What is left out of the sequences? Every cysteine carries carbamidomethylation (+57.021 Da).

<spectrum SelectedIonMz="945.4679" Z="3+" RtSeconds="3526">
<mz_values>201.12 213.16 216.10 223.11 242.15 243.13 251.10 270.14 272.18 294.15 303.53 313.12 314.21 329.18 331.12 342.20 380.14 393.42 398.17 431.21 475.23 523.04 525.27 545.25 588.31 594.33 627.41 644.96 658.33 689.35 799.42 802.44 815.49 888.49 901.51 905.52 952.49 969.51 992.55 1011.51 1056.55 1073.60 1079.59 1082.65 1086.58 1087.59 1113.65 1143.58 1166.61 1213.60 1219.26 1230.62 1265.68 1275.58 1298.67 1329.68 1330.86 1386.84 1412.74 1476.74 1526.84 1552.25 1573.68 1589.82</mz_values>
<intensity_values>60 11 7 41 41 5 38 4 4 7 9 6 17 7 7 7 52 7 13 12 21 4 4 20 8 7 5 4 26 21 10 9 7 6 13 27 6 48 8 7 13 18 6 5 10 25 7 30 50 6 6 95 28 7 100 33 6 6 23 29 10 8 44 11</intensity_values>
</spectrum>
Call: SIIQSDVGNDSELFVSSSPTILNHM[+15.9949]K
Certainty: high
Close rivals: -
Error: +0.5 ppm | Explained intensity: 49% | Backbone bonds with an ion: 13 of 25 | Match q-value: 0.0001 | Observed mass: 2833.382 Da | Residues the ladder does not order: S1-I2, Q4-E12, P19-I21, M25-K26
What each peak is: [(201.12, "b2"), (294.15, "y2"), (313.12, "int QSD-H2O"), (314.21, "b3"), (329.18, "int IQS"), (331.12, "int QSD"), (431.21, "y3"), (545.25, "y4"), (594.33, "y5-CH4SO"), (658.33, "y5"), (905.52, "y8-CH4SO"), (952.49, "y8-NH3"), (969.51, "y8"), (992.55, "y9-CH4SO"), (1056.55, "y9"), (1079.59, "y10-CH4SO"), (1143.58, "y10"), (1166.61, "y11-CH4SO"), (1213.60, "y11-NH3"), (1230.62, "y11"), (1265.68, "y12-CH4SO"), (1329.68, "y12"), (1412.74, "y13-CH4SO"), (1476.74, "y13"), (1589.82, "y14")]

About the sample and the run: The sample comes from Schistosoma mansoni. Conditions of this sample: material: esophageal fragment; time: adult, 45 days after mouse infection. Proteolysis: trypsin.